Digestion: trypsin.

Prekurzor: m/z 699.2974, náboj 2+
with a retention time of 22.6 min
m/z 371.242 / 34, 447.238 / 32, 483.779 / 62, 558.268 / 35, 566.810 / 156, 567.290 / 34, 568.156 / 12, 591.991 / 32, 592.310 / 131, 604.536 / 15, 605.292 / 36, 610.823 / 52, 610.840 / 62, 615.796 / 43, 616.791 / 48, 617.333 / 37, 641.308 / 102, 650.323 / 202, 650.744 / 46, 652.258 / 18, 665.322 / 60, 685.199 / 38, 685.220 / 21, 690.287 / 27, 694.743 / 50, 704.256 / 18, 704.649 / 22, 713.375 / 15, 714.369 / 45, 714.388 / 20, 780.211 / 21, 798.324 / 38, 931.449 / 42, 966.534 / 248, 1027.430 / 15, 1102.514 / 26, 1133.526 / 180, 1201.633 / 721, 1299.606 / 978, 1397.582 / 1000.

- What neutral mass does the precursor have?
  Applying (m/z − 1.00728) × 2 yields 1396.580 Da.

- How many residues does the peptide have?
  Length: 11 residues.

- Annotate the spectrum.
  {"371.242": "y(3)", "713.375": "y(6)", "966.534": "y(8)", "1133.526": "y(9)", "615.796": "y(10)²⁺", "685.220": "b(5)", "558.268": "y(9)-H2O²⁺", "566.810": "y(10)-H3PO4²⁺", "798.324": "b(7)-H3PO4", "690.287": "precursor-H2O²⁺", "1397.582": "precursor"}

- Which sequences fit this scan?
  S[+79.9663]PS[+79.9663]PRPNMPVR (99%)